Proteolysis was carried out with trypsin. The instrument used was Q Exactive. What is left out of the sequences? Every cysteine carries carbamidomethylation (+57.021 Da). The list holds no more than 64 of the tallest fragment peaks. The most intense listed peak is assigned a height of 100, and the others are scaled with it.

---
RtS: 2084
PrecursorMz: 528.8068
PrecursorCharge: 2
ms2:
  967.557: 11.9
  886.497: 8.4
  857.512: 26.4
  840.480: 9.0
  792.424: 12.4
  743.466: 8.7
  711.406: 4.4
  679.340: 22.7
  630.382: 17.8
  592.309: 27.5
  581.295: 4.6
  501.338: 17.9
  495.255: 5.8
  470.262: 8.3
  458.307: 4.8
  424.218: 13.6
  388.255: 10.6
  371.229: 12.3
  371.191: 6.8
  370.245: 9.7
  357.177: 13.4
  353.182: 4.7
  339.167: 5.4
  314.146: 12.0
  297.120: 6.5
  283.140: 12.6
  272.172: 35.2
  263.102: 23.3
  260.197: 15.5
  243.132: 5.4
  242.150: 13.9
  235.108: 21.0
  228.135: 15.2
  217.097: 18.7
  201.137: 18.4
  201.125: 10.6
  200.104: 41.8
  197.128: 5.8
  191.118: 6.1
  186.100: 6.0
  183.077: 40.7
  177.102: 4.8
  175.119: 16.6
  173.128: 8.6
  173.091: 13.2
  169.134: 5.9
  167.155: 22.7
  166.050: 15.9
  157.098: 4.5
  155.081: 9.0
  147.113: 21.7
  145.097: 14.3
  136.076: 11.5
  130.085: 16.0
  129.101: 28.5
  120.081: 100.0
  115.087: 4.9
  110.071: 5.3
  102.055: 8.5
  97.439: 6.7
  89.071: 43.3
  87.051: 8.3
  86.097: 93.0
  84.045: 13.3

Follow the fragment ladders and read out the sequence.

The neutral mass calculated from the precursor m/z 528.8068 and charge 2+ is 1055.599 Da.

y ladder from the C-terminus, baseline water + proton = 19.018:
y1 147.113: +128.095 = K
y2 260.197: +113.084 = L/I
y3 388.255: +128.058 = Q
y4 501.338: +113.083 = L/I
y5 630.382: +129.044 = E
y6 743.466: +113.084 = L/I
y7 857.512: +114.046 = N
Remaining mass between the last y ion and MH+: 199.09 = a gap consistent with A + Q

Here is the b series, read from the N-terminus and starting from a proton (1.007):
b2 200.104: +199.097 = a gap consistent with A + Q
b3 314.146: +114.042 = N

Reading, N- to C-terminus: <gap 199.097>NLELQLK (unresolved stretches are given as masses). L is written for L/I.

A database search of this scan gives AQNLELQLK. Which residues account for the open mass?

- AQ: calculated 199.096, observed 199.097
Peptide mass: 1055.598 Da (calculated).

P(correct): 0.99
Fragment matches:
84.045 E-H2O immonium
86.097 L/I immonium
102.055 E immonium
129.101 y1-H2O
130.085 y1-NH3
147.113 y1
183.077 b2-NH3
200.104 b2
260.197 y2
297.120 b3-NH3
314.146 b3
339.167 int(NLE-H2O)
353.182 int(ELQ-H2O)
357.177 int(NLE)
370.245 y3-H2O
371.191 int(ELQ)
371.229 y3-NH3
388.255 y3
470.262 int(NLEL)
501.338 y4
630.382 y5
743.466 y6
840.480 y7-NH3
857.512 y7
967.557 y8-H2O
Likely also present: FDISPANYK/2 at m/z 527.76, with b2 263.102, y3 424.218, y4 495.255, y5 592.309, y6 679.340, y7 792.424